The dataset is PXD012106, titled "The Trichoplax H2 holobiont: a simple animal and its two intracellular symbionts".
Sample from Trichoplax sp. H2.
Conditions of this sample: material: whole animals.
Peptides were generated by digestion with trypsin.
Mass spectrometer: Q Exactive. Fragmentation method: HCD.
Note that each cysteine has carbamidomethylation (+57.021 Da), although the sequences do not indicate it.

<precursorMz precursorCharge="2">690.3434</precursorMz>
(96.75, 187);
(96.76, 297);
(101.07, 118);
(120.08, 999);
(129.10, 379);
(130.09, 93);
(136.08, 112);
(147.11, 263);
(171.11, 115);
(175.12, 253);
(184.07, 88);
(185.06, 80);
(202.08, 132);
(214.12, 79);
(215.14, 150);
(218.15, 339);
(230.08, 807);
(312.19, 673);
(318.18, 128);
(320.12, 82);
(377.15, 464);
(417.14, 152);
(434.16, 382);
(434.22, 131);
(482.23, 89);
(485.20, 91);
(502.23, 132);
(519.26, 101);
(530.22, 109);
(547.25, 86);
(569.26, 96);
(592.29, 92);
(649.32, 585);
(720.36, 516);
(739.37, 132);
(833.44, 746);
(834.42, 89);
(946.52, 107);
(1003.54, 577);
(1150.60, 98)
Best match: NDFGLLAGSATDAK
Estimated probability: 99%
Other possibilities: nothing close
PTMs: none | Molecular formula: C59H94N16O22 | Error: -0.4 ppm | Explained intensity: 74% | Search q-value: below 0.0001 | Measured neutral mass: 1378.672 Da
Annotated peaks: imm F 120.08, b2+ 230.08, y9+ 833.44, y7+ 649.32, y11+ 1003.54, y8+ 720.36, b3+ 377.15, b4+ 434.16, y1-H2O+ 129.10, y2+ 218.15, y1+ 147.11, b4-NH3+ 417.14, a2+ 202.08, y4+ 434.22, int. FGL 318.18, int. GL 171.11, b5-NH3+ 530.22, y10+ 946.52, a5+ 519.26, y12+ 1150.60, y1-NH3+ 130.09, y6+ 592.29, b5+ 547.25, int. DFG 320.12